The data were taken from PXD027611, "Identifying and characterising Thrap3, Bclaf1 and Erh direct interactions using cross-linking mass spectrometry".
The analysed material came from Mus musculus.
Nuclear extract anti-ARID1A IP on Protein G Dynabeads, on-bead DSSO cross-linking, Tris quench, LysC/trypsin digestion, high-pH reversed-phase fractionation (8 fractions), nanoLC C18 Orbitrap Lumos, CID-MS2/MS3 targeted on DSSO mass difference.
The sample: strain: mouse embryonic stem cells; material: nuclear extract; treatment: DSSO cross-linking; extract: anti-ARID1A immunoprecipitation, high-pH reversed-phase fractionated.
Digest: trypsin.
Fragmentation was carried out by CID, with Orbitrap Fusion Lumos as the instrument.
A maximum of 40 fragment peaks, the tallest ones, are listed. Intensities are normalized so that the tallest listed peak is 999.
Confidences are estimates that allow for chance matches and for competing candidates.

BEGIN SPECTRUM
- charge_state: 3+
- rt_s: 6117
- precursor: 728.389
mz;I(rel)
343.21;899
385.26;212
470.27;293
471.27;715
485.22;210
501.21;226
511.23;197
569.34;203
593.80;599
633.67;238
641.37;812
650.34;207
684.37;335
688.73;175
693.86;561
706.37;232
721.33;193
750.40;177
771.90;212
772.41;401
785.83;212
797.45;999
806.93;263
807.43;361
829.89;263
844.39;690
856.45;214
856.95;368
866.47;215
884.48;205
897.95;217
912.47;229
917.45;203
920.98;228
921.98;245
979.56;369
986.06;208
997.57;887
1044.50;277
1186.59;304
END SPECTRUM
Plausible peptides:
1. SQVQQLISLPMWMGLQPAR 0.99
PTMs: none
Elemental formula: C97H159N27O26S2
Bond coverage: 7 of 18
Species: Mus musculus
Observed mass: 2182.145 Da
Order not shown by the fragments: S1-L6, P10-M13, G14-L15, P17-R19
Assignments:
  343.21 y3
  471.27 y4
  641.37 y6
  1186.59 y10
  593.80 y10++
  650.34 y11++
  693.86 y12++
  750.40 y13++
  684.37 b6
  797.45 b7
  884.48 b8
  997.57 b9
  866.47 b8-H2O
  979.56 b9-H2O